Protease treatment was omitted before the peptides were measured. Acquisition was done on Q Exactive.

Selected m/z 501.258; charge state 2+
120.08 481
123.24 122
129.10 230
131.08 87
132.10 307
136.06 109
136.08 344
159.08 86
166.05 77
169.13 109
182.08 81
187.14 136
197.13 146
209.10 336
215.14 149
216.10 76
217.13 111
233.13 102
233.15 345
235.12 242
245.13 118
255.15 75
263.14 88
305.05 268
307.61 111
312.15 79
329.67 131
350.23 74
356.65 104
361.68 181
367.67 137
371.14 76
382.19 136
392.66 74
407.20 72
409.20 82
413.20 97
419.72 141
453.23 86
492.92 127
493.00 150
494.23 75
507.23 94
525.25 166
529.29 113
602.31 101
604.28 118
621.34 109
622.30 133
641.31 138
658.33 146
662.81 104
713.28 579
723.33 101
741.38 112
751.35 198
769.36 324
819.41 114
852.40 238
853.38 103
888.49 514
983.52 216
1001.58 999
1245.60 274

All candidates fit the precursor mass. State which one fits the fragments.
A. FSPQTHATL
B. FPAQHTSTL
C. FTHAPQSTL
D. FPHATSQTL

Candidate D: FPHATSQTL. Matched b and y ions per candidate: 3 for A, 4 for B, 3 for C and 7 for D.

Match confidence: very strong, 99%
Fragment ions:
- 132.10: y1
- 233.15: y2
- 245.13: b2
- 382.19: b3
- 453.23: b4
- 641.31: b6
- 769.36: b7
- 215.14: y2-H2O
- 602.31: y6-H2O
- 312.15: b6-H2O(2+)
- 751.35: b7-H2O
- 852.40: b8-H2O
- 853.38: b8-NH3
- 217.13: a2
- 407.20: int. PHAT
- 120.08: imm. F